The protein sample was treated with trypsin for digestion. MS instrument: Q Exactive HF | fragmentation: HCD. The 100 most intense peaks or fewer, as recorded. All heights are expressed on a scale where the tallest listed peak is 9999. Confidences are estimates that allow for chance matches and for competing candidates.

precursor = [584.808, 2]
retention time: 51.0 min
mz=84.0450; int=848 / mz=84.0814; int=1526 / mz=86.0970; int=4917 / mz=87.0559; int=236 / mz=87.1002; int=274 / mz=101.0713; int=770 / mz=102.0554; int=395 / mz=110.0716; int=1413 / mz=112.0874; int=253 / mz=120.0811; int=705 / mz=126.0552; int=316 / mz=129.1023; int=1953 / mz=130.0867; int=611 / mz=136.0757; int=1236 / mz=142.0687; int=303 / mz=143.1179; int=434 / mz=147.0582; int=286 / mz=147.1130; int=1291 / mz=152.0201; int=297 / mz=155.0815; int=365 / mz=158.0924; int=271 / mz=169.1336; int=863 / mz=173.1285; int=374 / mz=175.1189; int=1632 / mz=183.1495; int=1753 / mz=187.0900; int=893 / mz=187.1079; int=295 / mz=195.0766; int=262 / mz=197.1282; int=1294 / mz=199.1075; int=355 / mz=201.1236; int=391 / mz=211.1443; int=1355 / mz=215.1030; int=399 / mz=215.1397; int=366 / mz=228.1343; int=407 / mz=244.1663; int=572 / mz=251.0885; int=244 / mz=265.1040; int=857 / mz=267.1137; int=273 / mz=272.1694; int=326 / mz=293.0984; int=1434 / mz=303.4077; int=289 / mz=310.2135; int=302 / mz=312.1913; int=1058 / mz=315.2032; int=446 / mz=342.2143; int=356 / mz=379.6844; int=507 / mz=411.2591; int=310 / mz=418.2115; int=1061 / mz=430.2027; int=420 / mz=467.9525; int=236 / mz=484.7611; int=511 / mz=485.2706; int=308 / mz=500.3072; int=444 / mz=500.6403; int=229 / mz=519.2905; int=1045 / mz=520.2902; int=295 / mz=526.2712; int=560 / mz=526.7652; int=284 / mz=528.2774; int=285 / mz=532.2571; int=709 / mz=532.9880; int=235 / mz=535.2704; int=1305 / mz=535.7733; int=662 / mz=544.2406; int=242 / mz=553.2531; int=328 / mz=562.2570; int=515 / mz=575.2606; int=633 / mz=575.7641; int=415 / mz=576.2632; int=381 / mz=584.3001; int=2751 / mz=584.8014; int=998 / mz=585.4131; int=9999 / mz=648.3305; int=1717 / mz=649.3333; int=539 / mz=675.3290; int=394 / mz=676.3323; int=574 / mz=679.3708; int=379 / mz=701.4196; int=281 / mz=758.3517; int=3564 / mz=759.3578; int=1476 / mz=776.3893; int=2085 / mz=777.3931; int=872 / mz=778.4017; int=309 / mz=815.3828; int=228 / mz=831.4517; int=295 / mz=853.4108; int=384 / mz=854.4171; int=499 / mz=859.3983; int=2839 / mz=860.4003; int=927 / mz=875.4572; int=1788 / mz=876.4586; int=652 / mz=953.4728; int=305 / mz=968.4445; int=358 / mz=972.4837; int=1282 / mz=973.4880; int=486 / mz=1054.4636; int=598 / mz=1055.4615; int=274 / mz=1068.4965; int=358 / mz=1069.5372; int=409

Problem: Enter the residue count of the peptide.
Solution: 10 amino acid residues.

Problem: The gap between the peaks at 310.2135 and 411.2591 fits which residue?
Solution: Subtraction gives 101.0456, which matches the residue mass of threonine (T) (101.0477).

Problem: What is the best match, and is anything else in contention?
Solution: VPITPENPC(+71.04)K
Est. probability: 0.99

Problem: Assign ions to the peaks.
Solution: 147.1130 (y1 +K), 418.2115 (y3 +PC(+71.04)), 532.2571 (y4 +N), 758.3517 (y6 +PE), 859.3983 (y7 +T), 430.2027 (y7^2+), 972.4837 (y8 +I), 1069.5372 (y9 +P), 535.2704 (y9^2+), 197.1282 (b2 +VP), 310.2135 (b3 +I), 411.2591 (b4 +T), 129.1023 (y1-H2O), 130.0867 (y1-NH3), 526.2712 (y9-H2O^2+), 169.1336 (a2), 584.8014 (prec^2+), 312.1913 (int(PIT)), 84.0450 (E-H2O immonium), 84.0814 (K-NH3 immonium), 86.0970 (L/I immonium), 87.0559 (N immonium), 102.0554 (E immonium), 87.1002 (L/I immonium isotope), 535.7733 (y9^2+ isotope), 759.3578 (y6 isotope), 860.4003 (y7 isotope), 973.4880 (y8 isotope)

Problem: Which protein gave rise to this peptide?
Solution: ORC ubiquitin ligase 1 (OBI1, Q5W0B1), residues 57 to 66.

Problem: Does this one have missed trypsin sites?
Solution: Count: 0.

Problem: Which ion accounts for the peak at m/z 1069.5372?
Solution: m/z 1069.5372 is assigned as y9, that is, the last 9 residues (PITPENPCK), charge 1+.

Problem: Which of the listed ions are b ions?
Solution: b2, b3 and b4.